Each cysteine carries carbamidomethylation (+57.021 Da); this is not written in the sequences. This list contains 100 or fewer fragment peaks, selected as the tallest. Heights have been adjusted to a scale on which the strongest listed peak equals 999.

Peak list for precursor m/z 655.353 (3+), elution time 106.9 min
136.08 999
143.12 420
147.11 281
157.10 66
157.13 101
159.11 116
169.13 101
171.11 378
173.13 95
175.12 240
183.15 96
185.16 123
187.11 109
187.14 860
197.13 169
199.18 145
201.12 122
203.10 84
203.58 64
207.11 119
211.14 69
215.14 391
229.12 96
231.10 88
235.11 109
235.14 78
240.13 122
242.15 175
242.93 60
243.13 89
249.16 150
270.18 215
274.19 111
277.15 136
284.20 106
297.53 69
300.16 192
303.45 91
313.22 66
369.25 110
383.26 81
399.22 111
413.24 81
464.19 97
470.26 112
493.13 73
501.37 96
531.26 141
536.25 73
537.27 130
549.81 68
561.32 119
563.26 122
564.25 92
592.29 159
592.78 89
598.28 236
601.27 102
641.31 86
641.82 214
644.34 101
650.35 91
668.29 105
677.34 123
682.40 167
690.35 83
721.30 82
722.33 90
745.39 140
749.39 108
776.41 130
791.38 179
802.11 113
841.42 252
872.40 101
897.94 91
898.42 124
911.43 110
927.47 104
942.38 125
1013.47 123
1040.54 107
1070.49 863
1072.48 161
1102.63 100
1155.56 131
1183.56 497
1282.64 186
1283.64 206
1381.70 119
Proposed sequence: LGIEGLVVIGGDGSYMGAKK
ID confidence: very strong
Lower-ranked matches: none
Modifications: none | Chemical formula: C87H146N22O27S | Share of listed intensity explained: 40% | Bonds covered: 11 of 19 | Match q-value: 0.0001 | From protein: ATP-dependent 6-phosphofructokinase (pfkA, A0ABM5LZW5) | Observed mass: 1963.037 Da
Fragment annotation: 136.08: immonium Y, 143.12: a2, 147.11: y1, 171.11: b2, 270.18: internal GLV, 284.20: b3, 300.16: internal GIE, 369.25: internal GLVV, 399.22: internal EGLV, 413.24: b4, 470.26: b5, 592.29: y12^2+, 641.82: y13^2+, 776.41: y16^2+, 841.42: y8, 1013.47: y10, 1070.49: y11, 1183.56: y12, 1282.64: y13, 1283.64: y13 isotope, 1381.70: y14

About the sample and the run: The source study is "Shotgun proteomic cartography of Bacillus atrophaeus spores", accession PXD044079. Source organism: Bacillus atrophaeus ATCC 9372. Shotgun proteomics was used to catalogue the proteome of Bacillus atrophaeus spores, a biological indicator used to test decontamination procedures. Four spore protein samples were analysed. Conditions of this sample: strain: ATCC 9372; material: spores; extract: SDS-PAGE single band, trypsin digest. Protease: trypsin. The experiment used Q Exactive HF as its mass spectrometer.